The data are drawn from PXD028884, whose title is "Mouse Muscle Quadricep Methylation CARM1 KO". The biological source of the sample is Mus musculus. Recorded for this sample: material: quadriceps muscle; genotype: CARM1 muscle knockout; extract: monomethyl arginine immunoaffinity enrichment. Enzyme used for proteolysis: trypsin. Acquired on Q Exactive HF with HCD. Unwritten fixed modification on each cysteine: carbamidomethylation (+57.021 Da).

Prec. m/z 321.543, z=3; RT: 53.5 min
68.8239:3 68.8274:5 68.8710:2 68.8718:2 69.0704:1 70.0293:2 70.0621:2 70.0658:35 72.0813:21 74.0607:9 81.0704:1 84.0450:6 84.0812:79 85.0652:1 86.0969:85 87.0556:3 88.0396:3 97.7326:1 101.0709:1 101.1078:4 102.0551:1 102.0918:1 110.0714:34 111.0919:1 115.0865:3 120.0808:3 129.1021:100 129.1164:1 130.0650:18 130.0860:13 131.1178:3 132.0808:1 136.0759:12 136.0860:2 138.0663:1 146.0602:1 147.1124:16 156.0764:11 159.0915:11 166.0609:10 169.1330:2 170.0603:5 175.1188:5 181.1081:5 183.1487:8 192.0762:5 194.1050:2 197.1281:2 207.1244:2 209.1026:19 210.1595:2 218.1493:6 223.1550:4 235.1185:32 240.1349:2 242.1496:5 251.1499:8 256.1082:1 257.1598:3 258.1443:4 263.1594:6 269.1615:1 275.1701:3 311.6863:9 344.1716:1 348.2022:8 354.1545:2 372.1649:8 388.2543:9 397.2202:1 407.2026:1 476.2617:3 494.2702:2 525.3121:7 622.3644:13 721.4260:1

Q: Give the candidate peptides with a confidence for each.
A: LKVPHLQK
Confidence: 0.99

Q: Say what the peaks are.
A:
- 147.1124: y1
- 74.0607: y1++
- 275.1701: y2
- 388.2543: y3
- 525.3121: y4
- 263.1594: y4++
- 622.3644: y5
- 311.6863: y5++
- 721.4260: y6
- 129.1021: y1-H2O
- 130.0860: y1-NH3
- 257.1598: y2-H2O
- 258.1443: y2-NH3
- 348.2022: internal-PHL
- 476.2617: internal-PHLQ
- 70.0658: P immonium
- 72.0813: V immonium
- 84.0450: Q-NH3 immonium
- 84.0812: K-NH3 immonium
- 86.0969: L/I immonium
- 101.0709: Q immonium
- 101.1078: K immonium
- 110.0714: H immonium

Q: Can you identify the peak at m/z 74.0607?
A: Peak m/z 74.0607 -> y1++: the last residue (K), charge 2+.

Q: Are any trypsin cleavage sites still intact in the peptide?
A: 1 altogether: after K2.

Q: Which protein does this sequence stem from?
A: Titin (Ttn, A2ASS6), residues 19452 to 19459.